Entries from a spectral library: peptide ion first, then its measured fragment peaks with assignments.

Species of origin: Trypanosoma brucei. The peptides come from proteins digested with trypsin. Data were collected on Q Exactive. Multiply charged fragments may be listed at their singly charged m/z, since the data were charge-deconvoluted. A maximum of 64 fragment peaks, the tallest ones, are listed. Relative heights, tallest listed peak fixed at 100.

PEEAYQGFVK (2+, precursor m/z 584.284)
101.072	23	Q immonium
102.056	24	E immonium
110.072	90	?
120.081	100	F immonium
127.087	13	?
129.066	12	?
129.103	89	y1-H2O
130.087	41	y1-NH3
133.043	21	?
136.076	67	Y immonium
143.119	16	?
147.113	57	y1
157.134	37	?
159.076	12	?
173.093	20	?
175.120	43	?
185.128	22	?
199.108	76	a2
201.123	11	?
204.135	31	?
209.128	13	?
215.140	15	?
216.123	20	?
219.149	13	?
223.156	22	?
227.103	54	b2
235.075	17	?
246.180	12	y2
251.150	26	?
304.162	36	?
322.187	14	?
356.147	23	b3
374.240	15	?
421.211	17	?
427.181	11	b4
450.274	21	y4
462.223	10	?
465.209	11	?
505.274	11	?
561.294	13	y5-NH3
613.271	20	?
623.313	15	?
668.450	20	?
684.308	23	?
704.354	13	?
741.394	23	y6
752.354	17	?
812.429	28	y7
827.413	17	?
827.428	24	?
831.375	14	?
852.348	11	?
864.558	14	?
880.414	34	?
923.459	10	y8-H2O
924.469	14	?
924.480	73	?
941.476	64	y8
951.623	11	?
981.463	25	?
1070.516	52	y9
1166.755	20	?
1168.564	72	?
1379.732	20	?
Est. probability: 90%

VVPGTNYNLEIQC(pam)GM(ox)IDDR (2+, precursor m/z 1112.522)
155.082	7	internal PG
171.150	10	a2
175.119	21	y1
199.144	4	b2
228.135	2	internal NL
238.118	2	internal PGT-H2O
256.129	6	internal PGT
278.114	3	internal NY
290.146	26	y2
325.149	5	?
352.162	3	?
353.147	4	?
370.173	12	internal PGTN
405.173	8	y3
488.215	5	?
505.241	9	internal NYNL
516.211	4	?
518.256	4	y4
533.237	16	internal PGTNY
602.255	4	?
613.229	2	?
628.340	1	?
630.253	16	?
647.276	8	y5-H2O
658.315	5	y6-CH4SO
722.317	9	y6
725.325	2	?
732.369	5	?
743.338	10	?
760.361	10	?
832.364	11	y7-CH4SO
871.390	3	?
872.387	6	?
889.406	9	?
896.358	16	y7
943.405	3	?
960.421	11	y8-CH4SO
973.939	3	?
982.942	3	?
985.462	2	?
1002.492	8	?
1006.419	3	y8-H2O
1007.389	3	y8-NH3
1014.949	5	?
1024.416	23	y8
1073.503	11	y9-CH4SO
1130.546	4	?
1137.501	21	y9
1202.552	14	y10-CH4SO
1266.545	20	y10
1268.541	2	?
1315.646	5	?
1316.611	4	?
1350.070	2	?
1379.621	6	y11
1429.678	6	y12-CH4SO
1430.654	3	?
1493.685	13	y12
1657.697	2	?
1943.897	17	?
1961.902	60	y17-CH4SO
1990.873	2	?
2007.887	21	y17-H2O
2025.902	100	y17
Est. probability: 90%